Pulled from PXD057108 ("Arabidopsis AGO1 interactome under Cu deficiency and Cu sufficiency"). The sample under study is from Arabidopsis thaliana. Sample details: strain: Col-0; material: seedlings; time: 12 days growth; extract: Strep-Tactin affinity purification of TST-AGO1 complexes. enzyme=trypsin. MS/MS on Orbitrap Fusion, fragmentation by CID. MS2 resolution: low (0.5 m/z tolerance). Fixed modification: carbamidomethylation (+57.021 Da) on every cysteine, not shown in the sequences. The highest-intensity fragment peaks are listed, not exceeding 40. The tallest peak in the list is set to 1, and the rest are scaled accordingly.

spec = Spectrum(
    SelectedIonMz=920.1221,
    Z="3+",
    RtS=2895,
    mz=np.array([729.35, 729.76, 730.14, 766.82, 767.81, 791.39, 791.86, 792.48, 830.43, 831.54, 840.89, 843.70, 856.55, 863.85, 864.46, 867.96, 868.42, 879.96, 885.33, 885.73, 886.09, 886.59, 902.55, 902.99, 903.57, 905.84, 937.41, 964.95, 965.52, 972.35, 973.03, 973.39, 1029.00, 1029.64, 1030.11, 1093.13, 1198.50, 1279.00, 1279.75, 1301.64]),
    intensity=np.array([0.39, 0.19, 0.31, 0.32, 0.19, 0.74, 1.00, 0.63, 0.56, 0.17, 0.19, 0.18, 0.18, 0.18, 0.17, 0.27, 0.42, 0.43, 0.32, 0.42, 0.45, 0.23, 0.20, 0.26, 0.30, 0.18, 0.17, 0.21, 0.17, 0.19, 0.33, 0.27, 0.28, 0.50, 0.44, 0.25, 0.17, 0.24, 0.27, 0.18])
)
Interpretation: TEDDIKLANSVDVGSLRDPQEDSVR
How sure: probable
Chemical formula: C113H188N34O46; Calculated monoisotopic mass: 2757.3417 Da; Share of listed intensity explained: 27%; Backbone bonds with an ion: 7 of 24; Precursor neutral mass: 2757.344 Da; Residues whose order the peaks leave open: T1-E2, L7-A8, S10-D18, P19-R25
Fragment ions: y7 830.43, y16 2+ 879.96, y17 2+ 937.41, y19 2+ 1029.00, y20 2+ 1093.13, y21 3+ 766.82, y23 3+ 843.70, b18 2+ 964.95, b8-H2O 868.42, y13 2+ or b14 2+ 729.76, y11 or b12 1301.64, y7 13C 831.54